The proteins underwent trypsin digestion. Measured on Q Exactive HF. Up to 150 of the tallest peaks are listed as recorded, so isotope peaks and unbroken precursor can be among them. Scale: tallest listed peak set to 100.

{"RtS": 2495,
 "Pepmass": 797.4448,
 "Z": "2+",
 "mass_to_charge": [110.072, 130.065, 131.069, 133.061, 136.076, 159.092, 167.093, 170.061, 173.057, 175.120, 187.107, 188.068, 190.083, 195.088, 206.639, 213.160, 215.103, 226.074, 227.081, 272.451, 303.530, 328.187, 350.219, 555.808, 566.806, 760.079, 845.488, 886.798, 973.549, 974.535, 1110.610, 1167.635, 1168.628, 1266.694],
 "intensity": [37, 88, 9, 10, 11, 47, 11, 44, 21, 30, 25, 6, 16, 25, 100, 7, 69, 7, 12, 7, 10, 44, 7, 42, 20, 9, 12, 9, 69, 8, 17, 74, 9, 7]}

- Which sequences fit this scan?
  DVLVGHGAAMLLIER
ID confidence: near certain, 99%
Other possibilities: -

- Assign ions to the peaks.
  110.072: imm. H, 167.093: internal GH-CO, 175.120: y1, 187.107: a2, 195.088: internal GH, 213.160: internal VL, 215.103: b2, 328.187: b3, 555.808: y10^2, 845.488: y7, 973.549: y9, 1110.610: y10, 1167.635: y11, 1168.628: y11 isotope, 1266.694: y12

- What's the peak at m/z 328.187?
  m/z 328.187 is assigned as b3, that is, the first 3 residues (DVL), charge 1+.

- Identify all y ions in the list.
  y1, y7, y9, y10, y11 and y12.